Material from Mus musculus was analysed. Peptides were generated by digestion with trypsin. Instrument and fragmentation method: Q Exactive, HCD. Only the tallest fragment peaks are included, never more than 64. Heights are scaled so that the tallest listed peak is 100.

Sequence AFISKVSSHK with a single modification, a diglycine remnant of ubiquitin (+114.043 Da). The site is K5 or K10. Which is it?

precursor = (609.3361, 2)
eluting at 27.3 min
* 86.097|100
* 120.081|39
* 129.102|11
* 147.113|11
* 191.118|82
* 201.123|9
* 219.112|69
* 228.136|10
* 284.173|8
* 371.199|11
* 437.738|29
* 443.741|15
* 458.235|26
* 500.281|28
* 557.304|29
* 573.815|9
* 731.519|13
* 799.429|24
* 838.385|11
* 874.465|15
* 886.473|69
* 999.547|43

Take y3 at 371.199, y4 at 458.235 and y5 at 557.304: this evidence fits K5 and not K10. K5 is the modified position, so the peptide reads AFISK[GG]VSSHK.

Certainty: 0.99
Peak assignments:
86.097	immonium L/I
120.081	immonium F
129.102	y1-H2O
147.113	y1
191.118	a2
201.123	IS internal
219.112	b2
284.173	y2
371.199	y3
443.741	y7++
458.235	y4
500.281	y8++
557.304	y5
573.815	y9++
799.429	y6
886.473	y7
999.547	y8